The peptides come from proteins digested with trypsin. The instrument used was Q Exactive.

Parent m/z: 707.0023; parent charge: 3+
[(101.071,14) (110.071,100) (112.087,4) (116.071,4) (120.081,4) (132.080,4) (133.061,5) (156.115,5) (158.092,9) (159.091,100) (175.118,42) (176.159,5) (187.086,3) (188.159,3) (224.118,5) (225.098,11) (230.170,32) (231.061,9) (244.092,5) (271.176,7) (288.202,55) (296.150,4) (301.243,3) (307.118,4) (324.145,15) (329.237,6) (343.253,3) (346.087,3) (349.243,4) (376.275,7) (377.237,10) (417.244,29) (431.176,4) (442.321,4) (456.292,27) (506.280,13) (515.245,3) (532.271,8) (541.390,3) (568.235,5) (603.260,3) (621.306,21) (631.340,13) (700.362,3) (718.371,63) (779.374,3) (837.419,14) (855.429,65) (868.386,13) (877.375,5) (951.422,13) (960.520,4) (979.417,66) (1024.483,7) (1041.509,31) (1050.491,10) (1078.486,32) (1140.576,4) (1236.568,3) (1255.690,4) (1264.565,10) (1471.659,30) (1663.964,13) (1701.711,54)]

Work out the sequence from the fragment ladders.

Taking the precursor at m/z 707.0023 with its charge of 3+, we get a neutral mass of 2117.985 Da.

y ions in order from the C-terminus, measured from water plus a proton (19.018):
y1 175.118: +156.100 = R
y2 288.202: +113.084 = L/I
y3 417.244: +129.042 = E
y4 532.271: +115.027 = D
y5 631.340: +99.069 = V
y6 718.371: +87.031 = S
y7 855.429: +137.058 = H
y8 1041.509: +186.080 = W
y9 1140.576: +99.067 = V
Difference between MH+ and the last y ion: 978.42 = an unread stretch

The b ladder begins at 1.007 (a proton) and is read from the N-terminus:
b1 377.237: +376.230 = F with the terminal +229.16
b2 506.280: +129.043 = E
b3 621.306: +115.026 = D
b? 979.417: +358.111 = an unread stretch
b? 1078.486: +99.069 = V
b? 1264.565: +186.079 = W

From these steps alone: [TMT6plex]-FED<358.111>VWHSVDELR. Each L may be isoleucine.

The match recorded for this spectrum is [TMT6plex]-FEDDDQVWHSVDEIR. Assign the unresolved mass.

358.111: DDQ, 358.112 by calculation
The whole peptide comes to 2117.986 Da, against 2117.985 measured.

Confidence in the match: near certain
Fragment annotation: immonium W (159.091); immonium H (110.071); b6 (979.417); y7 (855.429); y6 (718.371); y2 (288.202); y1 (175.118); tag ion (230.170); b7 (1078.486); y8 (1041.509); y3 (417.244); b3 (621.306); int(WH) (324.145); immonium Q (101.071); y7-H2O (837.419); y5 (631.340); a6 (951.422); b2 (506.280); int(HS) (225.098); a7 (1050.491); b1 (377.237); b8 (1264.565); y1-NH3 (158.092); int(DD) (231.061); y4 (532.271); y2-NH3 (271.176); y8-NH3 (1024.483); int(DQ) (244.092); y9 (1140.576); immonium R-NH3 (112.087); immonium F (120.081); int(SVDE) (431.176); int(WH-CO) (296.150); a1 (349.243); a8 (1236.568); y4-NH3 (515.245); y6-H2O (700.362); int(DDD) (346.087)